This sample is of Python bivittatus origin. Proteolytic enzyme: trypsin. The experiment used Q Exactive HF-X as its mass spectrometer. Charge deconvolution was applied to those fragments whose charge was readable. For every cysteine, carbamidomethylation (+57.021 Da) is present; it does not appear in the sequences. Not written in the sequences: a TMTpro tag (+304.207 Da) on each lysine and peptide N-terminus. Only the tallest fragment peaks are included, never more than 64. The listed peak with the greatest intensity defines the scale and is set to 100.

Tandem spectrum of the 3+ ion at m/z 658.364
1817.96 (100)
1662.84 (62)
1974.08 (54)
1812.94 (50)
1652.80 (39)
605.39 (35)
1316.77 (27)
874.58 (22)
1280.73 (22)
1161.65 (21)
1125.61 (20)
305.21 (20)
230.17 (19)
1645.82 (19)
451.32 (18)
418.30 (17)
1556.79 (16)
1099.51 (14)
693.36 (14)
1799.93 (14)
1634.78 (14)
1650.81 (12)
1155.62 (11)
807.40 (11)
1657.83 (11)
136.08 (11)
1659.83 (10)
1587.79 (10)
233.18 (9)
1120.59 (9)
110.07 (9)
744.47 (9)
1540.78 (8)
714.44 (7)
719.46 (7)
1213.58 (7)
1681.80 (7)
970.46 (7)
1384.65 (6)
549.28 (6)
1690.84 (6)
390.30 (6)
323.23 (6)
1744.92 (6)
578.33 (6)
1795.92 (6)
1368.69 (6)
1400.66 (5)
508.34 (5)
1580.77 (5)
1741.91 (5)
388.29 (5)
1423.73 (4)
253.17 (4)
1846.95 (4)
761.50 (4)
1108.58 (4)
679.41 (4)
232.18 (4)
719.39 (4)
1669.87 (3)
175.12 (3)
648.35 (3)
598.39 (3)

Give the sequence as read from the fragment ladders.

The precursor ion at m/z 658.364 carries charge 3+, so its neutral mass is 1972.070 Da.

Here is the y series, read from the C-terminus and starting from water plus a proton (19.018):
y1 451.32: +432.30 = K(+304.21)
y2 508.34: +57.02 = G
y3 605.39: +97.05 = P
y4 761.50: +156.11 = R
y5 874.58: +113.08 = L/I
y? 1280.73: +406.15 = an unread stretch
End of the y ladder to MH+: 692.35 = an unread stretch

b-ion ladder, read starting at the N-terminus, from a single proton (1.007):
b1 418.30: +417.29 = L/I with the terminal +304.21
b2 578.33: +160.03 = C(+57.02)
b3 693.36: +115.03 = D
b4 807.40: +114.04 = N
b5 970.46: +163.06 = Y
b6 1099.51: +129.05 = E
b8 1368.69: +269.18 = a gap that could be L/I + R
MH+ minus water minus the last b ion: 586.38 = an unread stretch

Match = LCDNYEIRPGK, mass (calc.) = 1972.070 Da. The mass differences alone cannot distinguish L from I.

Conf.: 0.99
Labelled peaks: 136.08 Y immonium; 305.21 cleaved tag; 390.30 a1; 418.30 b1; 451.32 y1; 508.34 y2; 578.33 b2; 605.39 y3; 693.36 b3; 744.47 y4-NH3; 761.50 y4; 807.40 b4; 874.58 y5; 970.46 b5; 1099.51 b6; 1280.73 y8; 1368.69 b8